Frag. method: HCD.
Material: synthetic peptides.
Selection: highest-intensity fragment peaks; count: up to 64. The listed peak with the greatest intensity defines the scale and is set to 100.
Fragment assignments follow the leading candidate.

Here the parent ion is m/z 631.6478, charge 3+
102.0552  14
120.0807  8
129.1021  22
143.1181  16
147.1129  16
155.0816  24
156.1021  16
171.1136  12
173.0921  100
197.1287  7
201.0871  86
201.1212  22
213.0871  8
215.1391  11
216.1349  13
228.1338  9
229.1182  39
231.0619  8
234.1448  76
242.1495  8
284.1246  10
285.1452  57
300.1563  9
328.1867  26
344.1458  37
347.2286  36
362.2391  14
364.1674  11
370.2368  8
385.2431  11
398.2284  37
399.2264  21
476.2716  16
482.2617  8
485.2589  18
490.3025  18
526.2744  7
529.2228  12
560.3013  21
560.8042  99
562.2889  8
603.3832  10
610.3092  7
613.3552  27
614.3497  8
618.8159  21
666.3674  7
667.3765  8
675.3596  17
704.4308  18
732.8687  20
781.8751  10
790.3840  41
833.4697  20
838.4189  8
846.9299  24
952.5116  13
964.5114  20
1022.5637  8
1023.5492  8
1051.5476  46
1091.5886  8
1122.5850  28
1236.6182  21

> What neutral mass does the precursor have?
Taking the proton mass 1.00728 off the m/z and then multiplying by 3 gives 1891.922 Da.

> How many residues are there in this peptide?
The peptide has 17 residues.

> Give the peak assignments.
y1 +K = 147.1129; y2 +S = 234.1448; y3 +K = 362.2391; y4 +Q = 490.3025; y5 +I = 603.3832; y6 +T = 704.4308; y7 +E = 833.4697; y8 +M = 964.5114; y9 +S = 1051.5476; y9²⁺ = 526.2744; y10 +A = 1122.5850; y11 +N = 1236.6182; y11²⁺ = 618.8159; y12²⁺ +L = 675.3596; y13²⁺ +D = 732.8687; y14²⁺ +D = 790.3840; y15²⁺ +I = 846.9299; b2 +AE = 201.0871; y1-H2O = 129.1021; y2-H2O = 216.1349; y11-NH3²⁺ = 610.3092; y14-NH3²⁺ = 781.8751; y15-NH3²⁺ = 838.4189; a2 = 173.0921; internal TI-H2O = 197.1287; internal TI = 215.1391; internal LN = 228.1338; internal ID = 229.1182; internal DD = 231.0619; internal IQ = 242.1495; internal IDD = 344.1458; Imm-E = 102.0552

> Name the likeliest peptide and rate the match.
AEIDDLNASMETIQKSK
Assignment confidence: secure

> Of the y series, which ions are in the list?
y1, y2, y3, y4, y5, y6, y7, y8, y9, y10, y11, y12, y13, y14 and y15.

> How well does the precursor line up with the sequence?
A theoretical m/z of 631.6472 puts the error at +1.0 ppm.

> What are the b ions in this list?
b2.